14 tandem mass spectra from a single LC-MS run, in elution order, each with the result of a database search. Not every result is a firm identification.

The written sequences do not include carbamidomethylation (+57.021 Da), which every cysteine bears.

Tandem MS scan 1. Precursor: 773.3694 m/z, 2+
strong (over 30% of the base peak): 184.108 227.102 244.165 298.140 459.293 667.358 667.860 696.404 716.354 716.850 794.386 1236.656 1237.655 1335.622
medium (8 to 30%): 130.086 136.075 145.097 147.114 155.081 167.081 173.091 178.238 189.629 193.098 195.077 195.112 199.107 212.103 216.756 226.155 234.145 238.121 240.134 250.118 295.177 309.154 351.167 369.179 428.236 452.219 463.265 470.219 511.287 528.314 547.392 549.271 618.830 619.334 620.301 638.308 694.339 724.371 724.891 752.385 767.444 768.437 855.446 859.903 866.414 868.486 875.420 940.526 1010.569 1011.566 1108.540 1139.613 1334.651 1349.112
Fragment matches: 147.11 [y1 +K], 234.15 [y2 +S], 459.29 [y4 +PK], 794.39 [y7 +PAS(+79.97)], 1108.54 [y11], 1334.65 [y13 +PE], 716.35 [y14 2+ +P], 212.10 [b2 +NP], 309.15 [b3 +P], 130.09 [y1-NH3], 528.31 [y5-H3PO4], 696.40 [y7-H3PO4], 767.44 [y8-H3PO4], 868.49 [y9-H3PO4], 1010.57 [y11-H3PO4], 1139.61 [y12-H3PO4], 1236.66 [y13-H3PO4], 618.83 [y13-H3PO4 2+], 667.36 [y14-H3PO4 2+], 195.08 [b2-NH3], 184.11 [a2], 724.37 [prec-H3PO4 2+], 145.10 [int(AT-CO)], 155.08 [int(AT-H2O)], 173.09 [int(AT)], 195.11 [int(PP)], 199.11 [int(PE-CO)], 226.16 [int(PK)], 227.10 [int(PE)], 240.13 [int(APA)], 298.14 [int(PEA)], 369.18 [int(PEAA)], 667.86 [y14-H3PO4 2+ 13C], 716.85 [y14 2+ 13C], 1011.57 [y11-H3PO4 13C], 1237.66 [y13-H3PO4 13C]
First choice: NPPEAATAPAS(+79.97)PKSK (confidence 0.99)

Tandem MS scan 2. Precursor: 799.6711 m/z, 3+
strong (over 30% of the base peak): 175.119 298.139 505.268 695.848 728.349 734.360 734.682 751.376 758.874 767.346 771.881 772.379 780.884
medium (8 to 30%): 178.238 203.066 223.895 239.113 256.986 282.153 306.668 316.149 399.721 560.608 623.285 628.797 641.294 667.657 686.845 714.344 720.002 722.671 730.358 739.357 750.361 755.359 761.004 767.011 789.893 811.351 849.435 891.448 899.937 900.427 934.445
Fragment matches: 175.12 [y1 +R], 306.67 [y5 2+], 399.72 [y7 2+ +SV], 505.27 [y9 2+ +PN], 203.07 [b2 +DS], 316.15 [b3 +L], 695.85 [y13-H3PO4 2+], 789.89 [y15-H3PO4 2+], 298.14 [b3-H2O], 811.35 [b8-H3PO4], 767.01 [prec-H3PO4 3+], 767.35 [prec-H3PO4 3+ 13C]
First choice: DSLST(+79.97)HTSPSQS(+79.97)PNSVHGSRR (confidence 0.25) / DSLS(+79.97)THTSPSQS(+79.97)PNSVHGSRR (confidence 0.25) / DSLST(+79.97)HTSPS(+79.97)QSPNSVHGSRR (confidence 0.10) / DSLS(+79.97)THTSPS(+79.97)QSPNSVHGSRR (confidence 0.10)
The peaks do not settle the modification site.

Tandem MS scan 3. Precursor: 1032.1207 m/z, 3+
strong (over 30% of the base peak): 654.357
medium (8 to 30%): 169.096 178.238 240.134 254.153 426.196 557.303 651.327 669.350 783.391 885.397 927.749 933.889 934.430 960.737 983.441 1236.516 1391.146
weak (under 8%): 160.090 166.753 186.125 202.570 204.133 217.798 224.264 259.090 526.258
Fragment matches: 204.13 [y2 +GK], 557.30 [y5 +PQQ], 654.36 [y6 +P], 783.39 [y7 +E], 186.13 [y2-H2O], 1236.52 [y22-NH3 2+], 1391.15 [y26-H2O 2+], 240.13 [int(PAA)], 426.20 [int(PAAAD)]
First choice: S(+79.97)KPAAADSEGEEEEEDTAKEKEPPQQGK (confidence 0.25) / SKPAAADS(+79.97)EGEEEEEDTAKEKEPPQQGK (confidence 0.20) / SKPAAADSEGEEEEEDT(+79.97)AKEKEPPQQGK (confidence 0.15)
The peaks do not settle the modification site.

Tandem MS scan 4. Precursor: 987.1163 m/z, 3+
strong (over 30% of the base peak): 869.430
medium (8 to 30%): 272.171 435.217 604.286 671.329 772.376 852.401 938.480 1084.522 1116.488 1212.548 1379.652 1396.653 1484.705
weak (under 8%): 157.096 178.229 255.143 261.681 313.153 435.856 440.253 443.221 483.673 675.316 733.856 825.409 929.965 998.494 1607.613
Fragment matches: 272.17 [y2 +PR], 604.29 [y5 +ACT], 675.32 [y6 +A], 772.38 [y7 +P], 869.43 [y8 +P], 435.22 [y8 2+], 1084.52 [y10 +SQ], 1396.65 [y13 +PSQ], 443.22 [b4], 255.14 [y2-NH3], 852.40 [y8-NH3], 1379.65 [y13-NH3]
First choice: AKDQPDGTSLS(+79.97)PAQSPSQSQPPAACTPR (confidence 0.40) / AKDQPDGTSLSPAQS(+79.97)PSQSQPPAACTPR (confidence 0.30) / AKDQPDGTS(+79.97)LSPAQSPSQSQPPAACTPR (confidence 0.10)
The peaks do not settle the modification site.

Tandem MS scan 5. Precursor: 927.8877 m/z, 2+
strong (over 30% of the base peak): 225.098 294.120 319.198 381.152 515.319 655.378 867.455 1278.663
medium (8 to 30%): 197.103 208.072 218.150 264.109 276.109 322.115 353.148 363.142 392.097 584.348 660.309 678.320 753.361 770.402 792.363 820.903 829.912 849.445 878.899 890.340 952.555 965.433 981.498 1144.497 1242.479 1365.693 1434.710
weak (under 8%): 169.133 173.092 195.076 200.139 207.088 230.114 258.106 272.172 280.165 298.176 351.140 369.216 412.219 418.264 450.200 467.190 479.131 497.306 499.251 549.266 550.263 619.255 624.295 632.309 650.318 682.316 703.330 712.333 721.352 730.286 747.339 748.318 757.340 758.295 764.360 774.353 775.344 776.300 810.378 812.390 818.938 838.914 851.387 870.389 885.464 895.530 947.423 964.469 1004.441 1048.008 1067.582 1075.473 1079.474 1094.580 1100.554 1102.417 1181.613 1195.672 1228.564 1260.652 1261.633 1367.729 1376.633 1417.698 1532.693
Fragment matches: 218.15 [y2 +AK], 319.20 [y3 +T], 418.26 [y4 +V], 515.32 [y5 +P], 682.32 [y6 +S(+79.97)], 753.36 [y7 +A], 965.43 [y9 +PD], 1079.47 [y10 +N], 1376.63 [y13 +PSL], 225.10 [b2 +SH], 392.10 [b3 +S(+79.97)], 479.13 [b4 +S], 776.30 [b7 +PSL], 890.34 [b8 +N], 1102.42 [b10 +PD], 200.14 [y2-H2O], 497.31 [y5-H2O], 655.38 [y7-H3PO4], 770.40 [y8-H3PO4], 867.46 [y9-H3PO4], 947.42 [y9-H2O], 981.50 [y10-H3PO4], 1094.58 [y11-H3PO4], 1181.61 [y12-H3PO4], 1278.66 [y13-H3PO4], 1365.69 [y14-H3PO4], 1532.69 [y15-H3PO4], 207.09 [b2-H2O], 294.12 [b3-H3PO4], 381.15 [b4-H3PO4], 678.32 [b7-H3PO4], 758.30 [b7-H2O], 792.36 [b8-H3PO4], 1004.44 [b10-H3PO4], 1075.47 [b11-H3PO4], 1242.48 [b12-H3PO4], 197.10 [a2], 878.90 [prec-H3PO4 2+], 173.09 [int(TA)], 280.17 [int(PSL-H2O)], 298.18 [int(PSL)], 369.22 [int(PVTA)], 412.22 [int(PSLN)], 624.30 [int(PSLNPD)]
First choice: SHS(+79.97)SPSLNPDAS(+79.97)PVTAK (confidence 0.98)

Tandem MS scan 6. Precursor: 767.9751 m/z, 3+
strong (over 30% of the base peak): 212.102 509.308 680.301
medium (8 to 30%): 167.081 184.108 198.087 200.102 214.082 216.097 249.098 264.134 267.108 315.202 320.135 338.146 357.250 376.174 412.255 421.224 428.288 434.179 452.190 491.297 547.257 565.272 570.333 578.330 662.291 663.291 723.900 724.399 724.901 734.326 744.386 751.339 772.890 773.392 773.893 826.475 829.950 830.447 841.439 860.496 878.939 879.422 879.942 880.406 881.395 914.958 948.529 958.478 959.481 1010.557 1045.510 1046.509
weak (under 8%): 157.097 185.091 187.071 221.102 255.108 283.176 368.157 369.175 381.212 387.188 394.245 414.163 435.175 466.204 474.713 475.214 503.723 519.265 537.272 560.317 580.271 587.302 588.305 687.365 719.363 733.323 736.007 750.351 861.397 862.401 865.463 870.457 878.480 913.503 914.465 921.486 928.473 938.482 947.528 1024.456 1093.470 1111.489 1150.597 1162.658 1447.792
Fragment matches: 357.25 [y3 +PLK], 428.29 [y4 +A], 687.37 [y7 +SGD], 744.39 [y8 +G], 841.44 [y9 +P], 421.22 [y9 2+], 928.47 [y10 +S], 214.08 [b3-H3PO4]
First choice: SGS(+79.97)EDEMKDADESPGSGDAPLK (confidence 0.45) / S(+79.97)GSEDEMKDADESPGSGDAPLK (confidence 0.35) / SGSEDEMKDADES(+79.97)PGSGDAPLK (confidence 0.10)
The peaks do not settle the modification site.

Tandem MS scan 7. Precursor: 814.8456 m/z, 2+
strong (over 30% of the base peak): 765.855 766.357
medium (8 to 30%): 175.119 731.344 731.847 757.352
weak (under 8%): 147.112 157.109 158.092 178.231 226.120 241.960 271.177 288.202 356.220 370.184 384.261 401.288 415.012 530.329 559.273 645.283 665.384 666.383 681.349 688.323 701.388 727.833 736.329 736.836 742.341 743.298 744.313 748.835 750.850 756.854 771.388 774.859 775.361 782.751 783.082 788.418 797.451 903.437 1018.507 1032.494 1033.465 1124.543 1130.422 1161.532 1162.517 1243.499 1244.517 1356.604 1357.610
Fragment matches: 175.12 [y1 +R], 288.20 [y2 +L], 401.29 [y3 +L], 530.33 [y4 +E], 788.42 [y6 +EE], 903.44 [y7 +D], 1032.49 [y8 +E], 1161.53 [y9 +E], 731.34 [y12 2+ +SGR], 157.11 [y1-H2O], 158.09 [y1-NH3], 271.18 [y2-NH3], 384.26 [y3-NH3], 771.39 [y6-NH3], 1357.61 [y11-NH3], 370.18 [b4-H3PO4], 743.30 [b7-H3PO4], 1130.42 [b10-H3PO4], 1243.50 [b11-H3PO4], 1356.60 [b12-H3PO4], 765.86 [prec-H3PO4 2+], 356.22 [int(ELL)], 731.85 [y12 2+ 13C], 766.36 [prec-H3PO4 2+ 13C]
First choice: S(+79.97)SGREEDEEELLR (confidence 0.95)

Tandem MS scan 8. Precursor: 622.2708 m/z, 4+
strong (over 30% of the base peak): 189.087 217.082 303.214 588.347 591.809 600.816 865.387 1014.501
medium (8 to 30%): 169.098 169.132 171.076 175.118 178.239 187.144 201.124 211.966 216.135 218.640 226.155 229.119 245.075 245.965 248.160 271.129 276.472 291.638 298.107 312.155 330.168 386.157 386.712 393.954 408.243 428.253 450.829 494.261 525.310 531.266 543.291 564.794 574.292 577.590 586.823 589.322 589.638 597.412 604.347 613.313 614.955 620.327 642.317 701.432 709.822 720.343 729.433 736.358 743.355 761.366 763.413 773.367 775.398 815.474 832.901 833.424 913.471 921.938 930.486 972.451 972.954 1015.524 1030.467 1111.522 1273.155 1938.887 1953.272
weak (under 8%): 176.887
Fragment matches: 248.16 [y2 +TK], 736.36 [y6], 865.39 [y7 +E], 773.37 [y12 2+], 217.08 [b2 +SE], 330.17 [b3 +L], 921.94 [y15-H3PO4 2+], 972.45 [y16-H3PO4 2+], 312.16 [b3-H2O], 189.09 [a2], 972.95 [y16-H3PO4 2+ 13C]
First choice: SELDTIDS(+79.97)QHRMQEDIEMTK (confidence 0.70) / SELDT(+79.97)IDSQHRMQEDIEMTK (confidence 0.15)
The peaks do not settle the modification site.

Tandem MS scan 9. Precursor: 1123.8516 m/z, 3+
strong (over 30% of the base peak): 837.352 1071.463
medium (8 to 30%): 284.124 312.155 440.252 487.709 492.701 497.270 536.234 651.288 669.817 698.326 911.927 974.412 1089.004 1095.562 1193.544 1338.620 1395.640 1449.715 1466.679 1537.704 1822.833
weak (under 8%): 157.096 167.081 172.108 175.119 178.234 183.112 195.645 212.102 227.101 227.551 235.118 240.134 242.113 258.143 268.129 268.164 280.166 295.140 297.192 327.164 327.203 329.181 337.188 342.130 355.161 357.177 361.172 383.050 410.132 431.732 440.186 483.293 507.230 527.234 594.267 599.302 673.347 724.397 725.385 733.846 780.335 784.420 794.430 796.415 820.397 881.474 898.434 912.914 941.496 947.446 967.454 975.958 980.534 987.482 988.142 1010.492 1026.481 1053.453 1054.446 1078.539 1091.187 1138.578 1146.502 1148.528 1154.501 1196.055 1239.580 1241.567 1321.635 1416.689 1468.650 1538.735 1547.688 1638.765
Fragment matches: 175.12 [y1 +R], 507.23 [y4 +TAC], 594.27 [y5 +S], 651.29 [y6 +G], 780.34 [y7 +E], 837.35 [y8 +G], 974.41 [y9 +H], 487.71 [y9 2+], 1071.46 [y10 +P], 536.23 [y10 2+], 1241.57 [y12 +GL], 1338.62 [y13 +P], 669.82 [y13 2+], 1395.64 [y14 +G], 698.33 [y14 2+], 1466.68 [y15 +A], 733.85 [y15 2+], 1537.70 [y16 +A], 1638.77 [y17 +T], 1822.83 [y19 +PS], 911.93 [y19 2+], 947.45 [y20 2+ +A], 975.96 [y21 2+ +G], 1089.00 [y23 2+ +PE], 1196.06 [y25 2+ +VD], 1239.58 [y26 2+ +S], 987.48 [y31 3+], 410.13 [b3 +S(+79.97)LE], 1193.54 [b11], 1547.69 [b15], 1053.45 [y10-H2O], 1054.45 [y10-NH3], 527.23 [y10-H2O 2+], 967.45 [y21-NH3 2+], 183.11 [b2-H3PO4], 312.16 [b3-H3PO4], 440.25 [b4-H3PO4], 497.27 [b5-H3PO4], 881.47 [b9-H3PO4], 980.53 [b10-H3PO4], 1095.56 [b11-H3PO4], 1449.72 [b15-H3PO4], 1091.19 [prec-H3PO4 3+], 212.10 [int(GPG)], 227.10 [int(PE)], 235.12 [int(PH)], 240.13 [int(EK-H2O)], 242.11 [int(GPS)], 258.14 [int(EK)], 268.16 [int(PGL)], 284.12 [int(PEG)], 342.13 [int(DPE)], 355.16 [int(PEGA)], 357.18 [int(APST)], 599.30 [int(PSLSVD)]
First choice: S(+79.97)LEKGPSLSVDPEGAPSTAAGPGLPHGEGSTACR (confidence 0.98)

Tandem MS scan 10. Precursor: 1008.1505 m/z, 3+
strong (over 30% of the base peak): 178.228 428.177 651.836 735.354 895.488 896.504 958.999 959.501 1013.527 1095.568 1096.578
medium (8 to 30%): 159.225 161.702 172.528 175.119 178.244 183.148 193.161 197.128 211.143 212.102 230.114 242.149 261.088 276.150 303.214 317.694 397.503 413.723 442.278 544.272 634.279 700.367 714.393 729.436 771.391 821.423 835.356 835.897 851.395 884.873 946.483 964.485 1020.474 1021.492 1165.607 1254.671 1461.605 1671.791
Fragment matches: 276.15 [y2 +EK], 735.35 [y6], 1020.47 [y9 +GLD], 884.87 [y15 2+], 544.27 [b5], 700.37 [b7 +GV], 771.39 [b8 +A], 1013.53 [b10 +LE], 1254.67 [b12 +IQ], 835.90 [y15-H3PO4 2+], 1021.49 [b19-H2O 2+], 1095.57 [b21-H3PO4 2+]
First choice: AKTQDGVALEIQPLNS(+79.97)QEGLDSEDKEK (confidence 0.90)

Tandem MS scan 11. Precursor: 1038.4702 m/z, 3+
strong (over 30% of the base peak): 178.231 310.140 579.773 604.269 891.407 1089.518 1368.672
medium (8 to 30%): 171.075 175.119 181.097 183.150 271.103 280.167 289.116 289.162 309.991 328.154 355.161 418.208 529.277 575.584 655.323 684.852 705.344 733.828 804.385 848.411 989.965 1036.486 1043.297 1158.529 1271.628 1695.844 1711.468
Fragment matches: 289.16 [y2 +RN], 418.21 [y3 +E], 804.39 [y7], 891.41 [y8 +S], 1089.52 [y10 +PT], 733.83 [y13 2+ +PLS(+79.97)], 289.12 [b3 +SNS], 604.27 [b6 +VDT], 1158.53 [y11-H3PO4], 579.77 [y11-H3PO4 2+], 1271.63 [y12-H3PO4], 1368.67 [y13-H3PO4], 684.85 [y13-H3PO4 2+], 1695.84 [y16-H3PO4], 848.41 [y16-H3PO4 2+], 271.10 [b3-H2O]
First choice: SNSVDTGPSSSLSTPTEPLS(+79.97)PTSSLGEERN (confidence 0.90)

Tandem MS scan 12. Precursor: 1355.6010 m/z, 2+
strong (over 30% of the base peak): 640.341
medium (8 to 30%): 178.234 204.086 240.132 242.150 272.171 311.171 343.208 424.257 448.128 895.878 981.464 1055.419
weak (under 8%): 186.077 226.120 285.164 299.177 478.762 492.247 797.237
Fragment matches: 272.17 [y2 +PR], 343.21 [y3 +A], 640.34 [y6 +PAE], 981.46 [y9 +PED], 242.15 [b3 +GAI], 492.25 [b5 +YS]
First choice: GAIYSIPISEDGGGGSST(+79.97)PEDPAEAPR (confidence 0.30) / GAIYSIPISEDGGGGSS(+79.97)TPEDPAEAPR (confidence 0.10) / GAIYSIPISEDGGGGS(+79.97)STPEDPAEAPR (confidence 0.10) / GAIYSIPIS(+79.97)EDGGGGSSTPEDPAEAPR (confidence 0.05)
The peaks do not settle the modification site.

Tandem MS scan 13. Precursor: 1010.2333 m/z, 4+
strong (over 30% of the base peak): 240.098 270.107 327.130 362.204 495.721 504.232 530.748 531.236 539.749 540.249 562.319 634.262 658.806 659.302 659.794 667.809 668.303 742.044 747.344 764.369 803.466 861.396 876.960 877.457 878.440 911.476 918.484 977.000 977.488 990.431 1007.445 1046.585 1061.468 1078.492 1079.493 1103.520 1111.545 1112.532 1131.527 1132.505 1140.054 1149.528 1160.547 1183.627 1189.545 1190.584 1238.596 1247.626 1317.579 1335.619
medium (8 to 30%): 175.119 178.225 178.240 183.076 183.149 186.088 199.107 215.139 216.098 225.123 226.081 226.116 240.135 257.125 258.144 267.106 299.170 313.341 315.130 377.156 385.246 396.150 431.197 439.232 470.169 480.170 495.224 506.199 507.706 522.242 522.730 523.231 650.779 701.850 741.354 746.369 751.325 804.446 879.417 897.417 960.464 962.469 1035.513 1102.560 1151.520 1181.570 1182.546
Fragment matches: 362.20 [y3 +SQK], 562.32 [y5 +SI], 803.47 [y7 +LQ], 918.48 [y8 +D], 1046.59 [y9 +K], 876.96 [y16 2+], 960.46 [y17 2+ +S(+79.97)], 1160.55 [y21 2+], 257.13 [b2 +QQ], 523.23 [b4 +HE], 764.37 [b6 +QL], 1007.45 [b8 +NE], 504.23 [b8 2+], 1078.49 [b9 +A], 539.75 [b9 2+], 1149.53 [b10 +A], 667.81 [b12 2+ +QG], 258.14 [y2-NH3], 911.48 [y17-H3PO4 2+], 977.00 [y18-H3PO4 2+], 1111.55 [y21-H3PO4 2+], 1151.52 [y21-H2O 2+], 1140.05 [y22-H3PO4 2+], 1190.58 [y23-H3PO4 2+], 240.10 [b2-NH3], 377.16 [b3-NH3], 506.20 [b4-NH3], 634.26 [b5-NH3], 747.34 [b6-NH3], 431.20 [b7-NH3 2+], 990.43 [b8-NH3], 495.22 [b8-H2O 2+], 495.72 [b8-NH3 2+], 1061.47 [b9-NH3], 530.75 [b9-H2O 2+], 531.24 [b9-NH3 2+], 1131.53 [b10-H2O], 1132.51 [b10-NH3], 1317.58 [b12-NH3], 658.81 [b12-H2O 2+], 659.30 [b12-NH3 2+], 186.09 [int(QG)], 215.14 [int(LT)], 216.10 [int(SQ)], 267.11 [int(HE)], 270.11 [int(PGD)], 299.17 [int(QGI)], 315.13 [int(NEA)], 327.13 [int(GPGD)], 385.25 [int(GILT)], 540.25 [b9 2+ 13C], 1079.49 [b9 13C]
First choice: QQHEQLNEAAQGILTGPGDMS(+79.97)PSASQVHKDLQSISQK (confidence 0.90)

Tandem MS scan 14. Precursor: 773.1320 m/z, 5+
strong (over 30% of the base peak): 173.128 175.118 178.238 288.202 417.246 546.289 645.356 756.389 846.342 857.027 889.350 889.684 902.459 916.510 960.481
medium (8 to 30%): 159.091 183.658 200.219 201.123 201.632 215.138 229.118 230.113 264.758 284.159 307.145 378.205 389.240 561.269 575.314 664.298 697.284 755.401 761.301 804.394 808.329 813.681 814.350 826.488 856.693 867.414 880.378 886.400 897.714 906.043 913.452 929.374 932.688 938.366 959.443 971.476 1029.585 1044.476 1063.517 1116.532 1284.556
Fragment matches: 175.12 [y1 +R], 288.20 [y2 +I], 417.25 [y3 +E], 546.29 [y4 +E], 645.36 [y5 +V], 902.46 [y7 +EQ], 761.30 [b13 2+], 846.34 [b21 3+], 889.35 [b22 3+ +E], 938.37 [b23 3+ +F], 755.40 [y6-H2O], 756.39 [y6-NH3], 378.21 [y6-H2O 2+], 889.68 [b22 3+ 13C]
First choice: S(+79.97)AKDSDDEEEVVHVDRDHFMDEFFEQVEEIR (confidence 0.50) / SAKDS(+79.97)DDEEEVVHVDRDHFMDEFFEQVEEIR (confidence 0.40)
The peaks do not settle the modification site.

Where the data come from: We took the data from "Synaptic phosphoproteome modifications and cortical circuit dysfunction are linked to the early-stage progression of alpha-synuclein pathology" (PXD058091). Taxonomy: Mus musculus. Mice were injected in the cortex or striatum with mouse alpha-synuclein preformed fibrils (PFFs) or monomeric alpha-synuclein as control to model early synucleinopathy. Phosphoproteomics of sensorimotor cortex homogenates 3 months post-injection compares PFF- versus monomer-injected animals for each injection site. Protease used: trypsin. Measured on Orbitrap Fusion Lumos (HCD).